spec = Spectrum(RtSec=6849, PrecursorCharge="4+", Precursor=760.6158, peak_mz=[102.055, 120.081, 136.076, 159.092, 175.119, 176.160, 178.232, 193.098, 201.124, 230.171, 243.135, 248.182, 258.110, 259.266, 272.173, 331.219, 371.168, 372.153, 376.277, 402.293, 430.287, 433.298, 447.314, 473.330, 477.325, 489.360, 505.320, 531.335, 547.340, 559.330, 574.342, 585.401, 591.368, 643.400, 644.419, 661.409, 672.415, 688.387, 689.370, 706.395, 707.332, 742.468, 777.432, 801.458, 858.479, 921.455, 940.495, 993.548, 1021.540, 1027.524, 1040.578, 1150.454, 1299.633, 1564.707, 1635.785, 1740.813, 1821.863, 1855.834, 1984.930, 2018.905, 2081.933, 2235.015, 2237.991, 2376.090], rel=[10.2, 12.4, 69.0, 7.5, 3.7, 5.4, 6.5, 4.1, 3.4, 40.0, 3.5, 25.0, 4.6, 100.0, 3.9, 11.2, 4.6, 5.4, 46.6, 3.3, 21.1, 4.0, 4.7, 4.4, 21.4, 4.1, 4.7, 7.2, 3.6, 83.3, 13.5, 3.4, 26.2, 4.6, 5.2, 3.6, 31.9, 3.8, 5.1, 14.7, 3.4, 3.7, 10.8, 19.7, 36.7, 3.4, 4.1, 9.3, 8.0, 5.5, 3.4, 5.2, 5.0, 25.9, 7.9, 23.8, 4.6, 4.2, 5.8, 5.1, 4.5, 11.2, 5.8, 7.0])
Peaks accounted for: -
Matches: unassigned

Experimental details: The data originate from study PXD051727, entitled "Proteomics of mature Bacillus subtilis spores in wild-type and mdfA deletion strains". Sample: Bacillus subtilis PY79. Sample conditions: strain: PY79; material: mature spores; extract: high pH reversed-phase peptide fraction; fraction: 4. Digestion of the proteins employed trypsin. Mass spectrometer: Orbitrap Fusion.